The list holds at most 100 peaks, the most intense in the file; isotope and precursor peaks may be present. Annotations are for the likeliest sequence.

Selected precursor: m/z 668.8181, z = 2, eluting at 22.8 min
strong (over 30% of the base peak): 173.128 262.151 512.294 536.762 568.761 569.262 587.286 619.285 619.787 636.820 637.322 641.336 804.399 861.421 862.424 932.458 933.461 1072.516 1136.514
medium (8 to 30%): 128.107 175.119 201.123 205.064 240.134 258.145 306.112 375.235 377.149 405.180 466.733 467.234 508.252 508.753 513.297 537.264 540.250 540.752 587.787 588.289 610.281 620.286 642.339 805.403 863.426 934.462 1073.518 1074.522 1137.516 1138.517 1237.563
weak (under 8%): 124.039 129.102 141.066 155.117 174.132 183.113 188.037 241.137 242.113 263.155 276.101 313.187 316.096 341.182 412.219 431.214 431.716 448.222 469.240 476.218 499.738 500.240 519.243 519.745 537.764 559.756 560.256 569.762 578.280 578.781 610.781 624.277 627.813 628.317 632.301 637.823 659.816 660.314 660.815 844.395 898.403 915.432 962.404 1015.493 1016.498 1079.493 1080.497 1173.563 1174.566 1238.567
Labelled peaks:
  175.119 y1 +R
  262.151 y2 +S
  375.235 y3 +L
  512.294 y4 +H
  641.336 y5 +E
  804.399 y6 +Y
  861.421 y7 +G
  431.214 y7++
  932.458 y8 +A
  466.733 y8++
  1079.493 y9 +M[+15.9949]
  540.250 y9++
  1136.514 y10 +G
  568.761 y10++
  1237.563 y11 +T
  619.285 y11++
  201.123 b2 +VT
  258.145 b3 +G
  405.180 b4 +M[+15.9949]
  476.218 b5 +A
  962.404 b9
  844.395 y7-NH3
  915.432 y8-NH3
  1015.493 y9-CH4SO
  508.252 y9-CH4SO++
  1072.516 y10-CH4SO
  536.762 y10-CH4SO++
  559.756 y10-H2O++
  1173.563 y11-CH4SO
  587.286 y11-CH4SO++
  610.281 y11-H2O++
  183.113 b2-H2O
  240.134 b3-H2O
  341.182 b4-CH4SO
  412.219 b5-CH4SO
  469.240 b6-CH4SO
  632.301 b7-CH4SO
  898.403 b9-CH4SO
  173.128 a2
  448.222 a5
  636.820 p-CH4SO++
  659.816 p-H2O++
  205.064 internal GM[+15.9949]
  276.101 internal GM[+15.9949]A
  306.112 internal TGM[+15.9949]
  377.149 internal TGM[+15.9949]A
  174.132 a2 isotope
  241.137 b3-H2O isotope
  263.155 y2 isotope
  431.716 y7++ isotope
  467.234 y8++ isotope
  508.753 y9-CH4SO++ isotope
  513.297 y4 isotope
  537.264 y10-CH4SO++ isotope
  537.764 y10-CH4SO++ 2nd isotope
  540.752 y9++ isotope
  560.256 y10-H2O++ isotope
  569.262 y10++ isotope
  569.762 y10++ 2nd isotope
  587.787 y11-CH4SO++ isotope
  588.289 y11-CH4SO++ 2nd isotope
  610.781 y11-H2O++ isotope
  619.787 y11++ isotope
  620.286 y11++ 2nd isotope
  637.322 p-CH4SO++ isotope
  637.823 p-CH4SO++ 2nd isotope
  642.339 y5 isotope
  660.314 p-H2O++ isotope
  660.815 p-H2O++ 2nd isotope
  805.403 y6 isotope
  862.424 y7 isotope
  863.426 y7 2nd isotope
  933.461 y8 isotope
  934.462 y8 2nd isotope
  1016.498 y9-CH4SO isotope
  1073.518 y10-CH4SO isotope
  1074.522 y10-CH4SO 2nd isotope
  1080.497 y9 isotope
  1137.516 y10 isotope
  1138.517 y10 2nd isotope
  1174.566 y11-CH4SO isotope
  1238.567 y11 isotope
Possible identities:
* VTGM[+15.9949]AGYEHLSR | very high
Formula: C56H89N17O19S | Calculated monoisotopic mass: 1335.6241 Da | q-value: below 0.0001 | Order not shown by the fragments: none

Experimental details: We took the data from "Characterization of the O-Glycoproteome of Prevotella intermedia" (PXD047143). The origin of the sample is Prevotella intermedia ATCC 25611 = DSM 20706. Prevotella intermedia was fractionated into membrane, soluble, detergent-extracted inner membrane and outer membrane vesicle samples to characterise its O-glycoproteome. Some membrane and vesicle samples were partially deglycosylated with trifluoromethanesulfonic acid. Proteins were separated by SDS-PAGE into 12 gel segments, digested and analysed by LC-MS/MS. Digested with trypsin. Source instrument: Orbitrap Fusion Lumos.